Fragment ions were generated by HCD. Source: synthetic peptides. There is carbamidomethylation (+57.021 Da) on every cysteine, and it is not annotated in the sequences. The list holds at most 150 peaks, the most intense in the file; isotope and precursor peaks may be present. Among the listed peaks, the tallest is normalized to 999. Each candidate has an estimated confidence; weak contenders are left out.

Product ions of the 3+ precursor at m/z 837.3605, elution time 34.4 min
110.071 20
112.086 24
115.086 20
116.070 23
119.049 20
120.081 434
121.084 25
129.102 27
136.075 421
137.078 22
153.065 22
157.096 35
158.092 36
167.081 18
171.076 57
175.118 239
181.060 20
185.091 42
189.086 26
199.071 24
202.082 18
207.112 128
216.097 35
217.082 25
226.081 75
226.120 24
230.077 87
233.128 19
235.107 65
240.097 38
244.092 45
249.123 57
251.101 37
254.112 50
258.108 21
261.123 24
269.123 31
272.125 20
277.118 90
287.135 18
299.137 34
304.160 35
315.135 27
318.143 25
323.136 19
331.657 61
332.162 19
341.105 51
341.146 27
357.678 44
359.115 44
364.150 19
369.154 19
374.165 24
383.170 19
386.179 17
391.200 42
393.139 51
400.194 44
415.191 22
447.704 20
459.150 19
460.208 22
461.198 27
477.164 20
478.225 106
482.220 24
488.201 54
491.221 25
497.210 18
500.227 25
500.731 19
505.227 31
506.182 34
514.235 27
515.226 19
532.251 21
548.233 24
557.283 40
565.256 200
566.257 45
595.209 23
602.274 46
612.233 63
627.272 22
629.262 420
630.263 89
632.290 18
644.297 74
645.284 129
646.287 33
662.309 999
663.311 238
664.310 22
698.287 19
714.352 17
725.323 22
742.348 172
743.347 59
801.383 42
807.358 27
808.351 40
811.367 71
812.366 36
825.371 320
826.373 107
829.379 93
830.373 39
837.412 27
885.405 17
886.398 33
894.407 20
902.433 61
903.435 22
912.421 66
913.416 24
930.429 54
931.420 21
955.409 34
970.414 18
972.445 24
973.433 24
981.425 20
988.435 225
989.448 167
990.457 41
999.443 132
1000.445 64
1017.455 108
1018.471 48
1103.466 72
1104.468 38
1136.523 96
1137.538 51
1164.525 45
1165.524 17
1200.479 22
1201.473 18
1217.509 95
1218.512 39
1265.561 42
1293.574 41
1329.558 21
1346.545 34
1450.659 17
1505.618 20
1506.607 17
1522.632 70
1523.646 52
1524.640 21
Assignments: 175.12 [y1] | 304.16 [y2] | 478.23 [y4] | 565.26 [y5] | 662.31 [y6] | 331.66 [y6++] | 825.37 [y7] | 988.44 [y8] | 1103.47 [y9] | 1217.51 [y10] | 1346.55 [y11] | 244.09 [b2] | 400.19 [b3] | 514.24 [b4] | 629.26 [b5] | 315.14 [b5++] | 742.35 [b6] | 829.38 [b7] | 415.19 [b7++] | 930.43 [b8] | 1017.46 [b9] | 1164.53 [b10] | 1293.57 [b11] | 1522.63 [b13] | 158.09 [y1-NH3] | 287.14 [y2-NH3] | 374.17 [y3-NH3] | 460.21 [y4-H2O] | 461.20 [y4-NH3] | 548.23 [y5-NH3] | 644.30 [y6-H2O] | 645.28 [y6-NH3] | 807.36 [y7-H2O] | 808.35 [y7-NH3] | 970.41 [y8-H2O] | 1200.48 [y10-NH3] | 226.08 [b2-H2O] | 383.17 [b3-NH3] | 497.21 [b4-NH3] | 612.23 [b5-NH3] | 725.32 [b6-NH3] | 811.37 [b7-H2O] | 912.42 [b8-H2O] | 999.44 [b9-H2O] | 500.23 [b9-H2O++] | 1505.62 [b13-NH3] | 216.10 [a2] | 714.35 [a6] | 801.38 [a7] | 902.43 [a8] | 1136.52 [a10] | 157.10 [PS-CO internal] | 167.08 [PS-H2O internal] | 171.08 [ST-H2O internal] | 185.09 [PS internal] | 189.09 [ST internal] | 199.07 [SE-H2O internal] | 202.08 [ND-CO internal] | 207.11 [SF-CO internal] | 217.08 [SE internal] | 230.08 [ND internal] | 233.13 [YP-CO internal] | 235.11 [SF internal] | 249.12 [FE-CO internal] | 254.11 [PSS-H2O internal] | 261.12 [YP internal] | 272.13 [PSS internal] | 277.12 [FE internal] | 364.15 [SFE internal] | 386.18 [RND internal] | 393.14 [NDY internal] | 488.20 [PSSSE internal] | 112.09 [Imm-R-NH3] | 120.08 [Imm-F] | 136.08 [Imm-Y] | 121.08 [Imm-F iso1] | 137.08 [Imm-Y iso1] | 332.16 [y6++ iso1] | 500.73 [b9-H2O++ iso1] | 566.26 [y5 iso1] | 630.26 [b5 iso1] | 646.29 [y6-NH3 iso1] | 663.31 [y6 iso1] | 664.31 [y6 iso2] | 743.35 [b6 iso1] | 812.37 [b7-H2O iso1] | 826.37 [y7 iso1] | 903.44 [a8 iso1] | 1000.45 [b9-H2O iso1] | 1104.47 [y9 iso1] | 1165.52 [b10 iso1] | 1201.47 [y10-NH3 iso1] | 1218.51 [y10 iso1] | 1523.65 [b13 iso1] | 1524.64 [b13 iso2]
Proposed peptides:
  NERNDLSTSFENDYYPSSSER [99%]
Modifications: none
Error: -1.3 ppm
Matched intensity: 82%
Bonds covered: 18 of 20
Observed mass: 2509.060 Da
Residues whose order the peaks leave open: N1-E2